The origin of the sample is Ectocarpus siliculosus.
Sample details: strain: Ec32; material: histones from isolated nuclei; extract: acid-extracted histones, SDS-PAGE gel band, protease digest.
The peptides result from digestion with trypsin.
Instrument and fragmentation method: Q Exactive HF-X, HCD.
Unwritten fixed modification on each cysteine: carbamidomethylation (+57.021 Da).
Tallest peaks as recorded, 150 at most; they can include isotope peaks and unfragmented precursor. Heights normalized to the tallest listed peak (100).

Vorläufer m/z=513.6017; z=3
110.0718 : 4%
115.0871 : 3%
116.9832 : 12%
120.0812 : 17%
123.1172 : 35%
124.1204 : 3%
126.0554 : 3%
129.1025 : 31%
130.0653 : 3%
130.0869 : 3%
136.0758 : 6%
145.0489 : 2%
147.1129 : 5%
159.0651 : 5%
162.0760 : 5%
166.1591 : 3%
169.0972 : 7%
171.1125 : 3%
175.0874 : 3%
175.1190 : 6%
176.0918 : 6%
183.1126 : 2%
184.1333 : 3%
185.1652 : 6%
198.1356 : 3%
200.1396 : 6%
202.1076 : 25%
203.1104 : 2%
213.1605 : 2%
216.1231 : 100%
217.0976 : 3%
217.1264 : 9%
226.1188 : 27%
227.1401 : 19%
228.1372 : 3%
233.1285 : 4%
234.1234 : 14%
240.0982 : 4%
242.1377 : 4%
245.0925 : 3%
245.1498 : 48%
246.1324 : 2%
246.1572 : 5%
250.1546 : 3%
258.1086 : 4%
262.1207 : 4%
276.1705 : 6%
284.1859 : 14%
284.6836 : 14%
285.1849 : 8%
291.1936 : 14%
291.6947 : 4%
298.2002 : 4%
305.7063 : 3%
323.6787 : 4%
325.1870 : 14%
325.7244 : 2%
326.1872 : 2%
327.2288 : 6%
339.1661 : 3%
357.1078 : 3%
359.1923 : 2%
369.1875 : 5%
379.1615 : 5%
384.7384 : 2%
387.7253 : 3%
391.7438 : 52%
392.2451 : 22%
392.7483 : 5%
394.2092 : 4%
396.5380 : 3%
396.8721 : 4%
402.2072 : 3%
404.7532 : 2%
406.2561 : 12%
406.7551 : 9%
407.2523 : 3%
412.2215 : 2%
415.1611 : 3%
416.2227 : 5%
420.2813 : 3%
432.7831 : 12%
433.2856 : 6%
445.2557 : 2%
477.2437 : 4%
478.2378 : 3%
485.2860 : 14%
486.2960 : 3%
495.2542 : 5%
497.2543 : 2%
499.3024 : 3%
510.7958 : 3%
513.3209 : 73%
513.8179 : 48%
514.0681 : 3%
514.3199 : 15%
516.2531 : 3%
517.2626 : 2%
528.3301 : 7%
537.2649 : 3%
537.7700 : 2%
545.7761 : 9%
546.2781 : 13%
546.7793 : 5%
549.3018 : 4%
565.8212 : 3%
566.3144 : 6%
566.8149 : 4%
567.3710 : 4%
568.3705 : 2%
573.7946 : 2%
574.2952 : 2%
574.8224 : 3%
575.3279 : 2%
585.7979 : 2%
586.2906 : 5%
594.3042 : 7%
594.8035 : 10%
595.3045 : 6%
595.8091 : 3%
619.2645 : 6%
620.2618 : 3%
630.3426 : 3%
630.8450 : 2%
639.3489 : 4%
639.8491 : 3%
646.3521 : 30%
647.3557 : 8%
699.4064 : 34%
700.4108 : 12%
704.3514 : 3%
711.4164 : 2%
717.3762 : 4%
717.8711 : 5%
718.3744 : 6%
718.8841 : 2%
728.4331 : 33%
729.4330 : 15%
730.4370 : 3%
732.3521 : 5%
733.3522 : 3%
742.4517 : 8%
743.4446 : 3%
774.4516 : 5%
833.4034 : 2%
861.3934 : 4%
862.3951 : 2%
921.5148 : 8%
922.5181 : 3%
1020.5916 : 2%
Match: NFEQVFKPSSSLR [good, 90%]
Modified residues: none | Elemental formula: C69H107N19O21 | Calculated monoisotopic mass: 1537.7889 Da | Mass error: -3.6 ppm | Share of listed intensity explained: 11% | Bond coverage: 8 of 12 | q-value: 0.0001 | Source protein: Uncharacterized protein (Esi_0150_0067, D7FL08) | Species: Ectocarpus siliculosus | Order taken from the database: N1-F2, S9-L12
Peak assignments: y1 (175.1190); y5 (549.3018); y6 (646.3521); y6^2 (323.6787); y7 (774.4516); y7^2 (387.7253); y8 (921.5148); y9 (1020.5916); y9^2 (510.7958); y10^2 (574.8224); y11^2 (639.3489); b2 (262.1207); y10-H2O^2 (565.8212); y10-NH3^2 (566.3144); y11-H2O^2 (630.3426); b2-NH3 (245.0925); a2 (234.1234); imm F (120.0812); y10-NH3^2+i (566.8149); y10^2+i (575.3279); y11-H2O^2+i (630.8450); y11^2+i (639.8491); y6+i (647.3557); y8+i (922.5181)